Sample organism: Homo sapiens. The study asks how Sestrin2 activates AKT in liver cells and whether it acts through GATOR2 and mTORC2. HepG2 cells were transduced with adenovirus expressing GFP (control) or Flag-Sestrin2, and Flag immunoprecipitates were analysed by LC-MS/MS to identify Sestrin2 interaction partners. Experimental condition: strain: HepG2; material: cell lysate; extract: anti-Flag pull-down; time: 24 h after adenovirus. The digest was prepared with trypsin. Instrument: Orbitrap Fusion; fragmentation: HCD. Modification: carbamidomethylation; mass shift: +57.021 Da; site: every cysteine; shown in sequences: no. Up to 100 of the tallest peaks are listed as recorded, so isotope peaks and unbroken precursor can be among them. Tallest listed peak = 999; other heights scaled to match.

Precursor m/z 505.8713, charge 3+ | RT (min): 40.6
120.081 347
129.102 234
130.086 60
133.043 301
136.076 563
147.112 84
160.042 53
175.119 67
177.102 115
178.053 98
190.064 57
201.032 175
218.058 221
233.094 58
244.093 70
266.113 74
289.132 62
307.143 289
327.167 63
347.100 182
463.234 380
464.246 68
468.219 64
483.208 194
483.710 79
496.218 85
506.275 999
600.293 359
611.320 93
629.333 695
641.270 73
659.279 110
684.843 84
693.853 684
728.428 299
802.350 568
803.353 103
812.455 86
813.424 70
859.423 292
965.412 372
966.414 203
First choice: CGEGFYSDHGVCK
How sure: confident, 99%
PTMs: only the fixed ones | Formula: C63H90N18O22S2 | Matched intensity: 53% | Cleavages seen: 8 of 12 | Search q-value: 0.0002 | Precursor neutral mass: 1514.592 Da
Assignments:
m/z 147.112: y1
m/z 307.143: y2
m/z 463.234: y4
m/z 600.293: y5
m/z 802.350: y7
m/z 965.412: y8
m/z 483.208: y8^2
m/z 218.058: b2
m/z 347.100: b3
m/z 129.102: y1-H2O
m/z 130.086: y1-NH3
m/z 289.132: y2-H2O
m/z 641.270: y11-NH3^2
m/z 133.043: a1
m/z 190.064: a2
m/z 244.093: internal GEG
m/z 120.081: immonium F
m/z 136.076: immonium Y
m/z 483.710: y8^2 13C
m/z 803.353: y7 13C
m/z 966.414: y8 13C